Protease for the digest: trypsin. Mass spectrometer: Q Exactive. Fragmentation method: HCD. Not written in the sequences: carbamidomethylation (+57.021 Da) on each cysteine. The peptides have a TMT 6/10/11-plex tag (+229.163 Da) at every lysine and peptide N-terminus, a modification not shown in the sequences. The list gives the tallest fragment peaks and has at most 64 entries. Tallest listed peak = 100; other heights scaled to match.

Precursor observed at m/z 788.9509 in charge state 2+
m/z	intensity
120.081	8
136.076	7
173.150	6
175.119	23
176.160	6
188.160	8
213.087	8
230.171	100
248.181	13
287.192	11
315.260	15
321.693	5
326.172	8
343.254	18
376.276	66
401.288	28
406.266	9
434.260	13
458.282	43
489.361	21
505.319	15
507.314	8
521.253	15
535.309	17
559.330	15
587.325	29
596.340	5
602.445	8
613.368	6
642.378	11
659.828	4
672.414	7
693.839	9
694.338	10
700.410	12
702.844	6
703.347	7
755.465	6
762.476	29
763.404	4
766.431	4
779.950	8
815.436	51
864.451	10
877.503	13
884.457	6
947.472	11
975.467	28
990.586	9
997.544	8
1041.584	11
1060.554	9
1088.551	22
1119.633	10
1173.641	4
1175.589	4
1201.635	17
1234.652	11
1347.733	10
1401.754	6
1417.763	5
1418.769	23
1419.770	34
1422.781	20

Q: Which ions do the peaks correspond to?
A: 376.276 is y1 +K | 489.361 is y2 +I | 602.445 is y3 +L | 762.476 is y4 +C | 877.503 is y5 +D | 990.586 is y6 +L | 1119.633 is y7 +E | 1234.652 is y8 +D | 343.254 is b1 +L | 458.282 is b2 +D | 587.325 is b3 +E | 700.410 is b4 +L | 815.436 is b5 +D | 975.467 is b6 +C | 1088.551 is b7 +L | 1201.635 is b8 +I | 315.260 is a1 | 559.330 is a3 | 672.414 is a4 | 947.472 is a6 | 1060.554 is a7 | 1173.641 is a8 | 779.950 is prec-H2O 2+ | 230.171 is whole tag

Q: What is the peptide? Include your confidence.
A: LDELDCLIK (secure)